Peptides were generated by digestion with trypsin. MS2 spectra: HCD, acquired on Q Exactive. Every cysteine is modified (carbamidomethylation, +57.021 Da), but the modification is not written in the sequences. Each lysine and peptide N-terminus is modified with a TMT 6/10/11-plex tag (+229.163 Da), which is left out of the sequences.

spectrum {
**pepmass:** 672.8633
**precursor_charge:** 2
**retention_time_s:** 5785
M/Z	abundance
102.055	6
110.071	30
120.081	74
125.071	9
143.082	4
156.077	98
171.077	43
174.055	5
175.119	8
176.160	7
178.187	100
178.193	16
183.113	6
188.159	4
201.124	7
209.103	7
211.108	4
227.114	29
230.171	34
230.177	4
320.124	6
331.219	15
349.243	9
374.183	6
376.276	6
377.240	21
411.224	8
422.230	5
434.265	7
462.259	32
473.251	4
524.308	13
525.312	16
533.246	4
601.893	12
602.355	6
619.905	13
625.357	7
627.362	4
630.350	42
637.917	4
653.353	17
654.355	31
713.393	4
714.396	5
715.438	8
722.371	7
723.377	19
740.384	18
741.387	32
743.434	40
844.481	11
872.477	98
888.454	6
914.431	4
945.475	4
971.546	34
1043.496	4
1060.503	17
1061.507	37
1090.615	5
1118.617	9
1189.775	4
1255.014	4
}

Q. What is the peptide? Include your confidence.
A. TMPALEVFAH, probability 0.99

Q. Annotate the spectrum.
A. immonium E (102.055); immonium H (110.071); immonium F (120.081); y_1 (156.077); y_2-H2O (209.103); y_2 (227.114); cleaved tag (230.171); b_1 (331.219); y_3 (374.183); int PALE (411.224); a_2 (434.265); b_2 (462.259); y_4 (473.251); a_4 (602.355); b_4 (630.350); a_5 (715.438); b_5 (743.434); a_6 (844.481); b_6 (872.477); b_7 (971.546); a_8 (1090.615); b_8 (1118.617)